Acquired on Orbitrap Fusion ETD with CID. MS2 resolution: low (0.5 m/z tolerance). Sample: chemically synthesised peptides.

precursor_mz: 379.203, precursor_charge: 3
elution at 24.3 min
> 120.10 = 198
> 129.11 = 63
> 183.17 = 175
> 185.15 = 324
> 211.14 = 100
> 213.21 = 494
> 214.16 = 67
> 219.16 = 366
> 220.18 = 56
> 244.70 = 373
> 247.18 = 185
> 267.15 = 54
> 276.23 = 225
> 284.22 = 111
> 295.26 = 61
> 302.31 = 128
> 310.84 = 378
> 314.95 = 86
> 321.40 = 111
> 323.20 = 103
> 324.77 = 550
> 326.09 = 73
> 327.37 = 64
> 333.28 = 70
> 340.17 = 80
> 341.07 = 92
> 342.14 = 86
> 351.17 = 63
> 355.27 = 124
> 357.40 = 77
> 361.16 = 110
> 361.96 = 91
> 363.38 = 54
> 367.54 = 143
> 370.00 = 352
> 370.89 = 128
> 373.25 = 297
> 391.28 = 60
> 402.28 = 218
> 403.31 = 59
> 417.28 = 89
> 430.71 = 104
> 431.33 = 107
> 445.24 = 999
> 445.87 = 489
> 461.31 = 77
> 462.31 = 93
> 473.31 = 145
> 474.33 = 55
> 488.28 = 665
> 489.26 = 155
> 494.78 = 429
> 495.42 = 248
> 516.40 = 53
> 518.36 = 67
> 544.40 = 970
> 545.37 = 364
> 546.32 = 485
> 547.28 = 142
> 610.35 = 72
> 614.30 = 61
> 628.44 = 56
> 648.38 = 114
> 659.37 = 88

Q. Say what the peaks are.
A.
* 276.23 = y2 +TR
* 391.28 = y3 +D
* 445.24 = y7^2
* 494.78 = y8^2 +V
* 247.18 = b2 +FV
* 430.71 = b7^2
* 219.16 = a2
* 244.70 = y4^2 or b4^2
* 324.77 = y5^2 or b5^2
* 488.28 = y4 or b4
* 648.38 = b5 or y5
* 120.10 = imm F

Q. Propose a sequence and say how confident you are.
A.
- FVKLC(cam)PDTR	99%

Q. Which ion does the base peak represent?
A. m/z 445.24 is assigned as y7^2, that is, the last 7 residues (KLCPDTR), charge 2+.

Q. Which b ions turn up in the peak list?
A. b2 and b7.

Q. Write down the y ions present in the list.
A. y2, y3, y7 and y8.

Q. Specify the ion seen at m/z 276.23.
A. m/z 276.23 is due to y2, that is, the last 2 residues (TR), charge 1+.